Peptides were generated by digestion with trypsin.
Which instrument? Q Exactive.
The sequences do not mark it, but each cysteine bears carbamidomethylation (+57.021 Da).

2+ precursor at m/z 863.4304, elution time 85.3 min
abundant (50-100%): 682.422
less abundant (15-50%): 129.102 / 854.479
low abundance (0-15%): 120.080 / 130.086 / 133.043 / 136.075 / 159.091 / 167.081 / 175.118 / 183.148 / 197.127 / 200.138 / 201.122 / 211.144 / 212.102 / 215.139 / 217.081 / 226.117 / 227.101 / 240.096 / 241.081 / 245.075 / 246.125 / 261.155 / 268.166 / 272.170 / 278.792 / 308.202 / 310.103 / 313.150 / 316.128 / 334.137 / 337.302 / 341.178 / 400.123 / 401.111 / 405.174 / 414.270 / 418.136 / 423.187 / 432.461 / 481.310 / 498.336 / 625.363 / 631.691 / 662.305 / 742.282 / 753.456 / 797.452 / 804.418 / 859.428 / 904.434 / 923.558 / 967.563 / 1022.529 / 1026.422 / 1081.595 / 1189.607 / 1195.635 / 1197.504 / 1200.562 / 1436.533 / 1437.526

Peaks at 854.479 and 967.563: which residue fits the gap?
The gap equals 113.084 and corresponds to leucine or isoleucine (L/I), which has a residue mass of 113.084.

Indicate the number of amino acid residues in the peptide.
Residues: 15.

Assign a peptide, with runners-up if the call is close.
QECLNNIGDPSPLIR
Assignment confidence: near certain, 99%
Alternatives: none close

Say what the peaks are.
mz,ion
133.043,immonium C(cam)
175.118,y1
183.148,int(PL-CO)
211.144,int(PL)
240.096,b2-H2O
241.081,b2-NH3
400.123,b3-H2O
401.111,b3-NH3
418.136,b3
481.310,y4-NH3
498.336,y4
682.422,y6
742.282,b6-NH3
797.452,y7
854.479,y8
967.563,y9
1026.422,b9-H2O
1081.595,y10
1195.635,y11

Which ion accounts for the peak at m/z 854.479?
m/z 854.479 = y8; the last 8 residues (GDPSPLIR), charge 1+.

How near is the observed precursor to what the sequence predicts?
Calculated m/z: 863.4331; error: -3.1 ppm.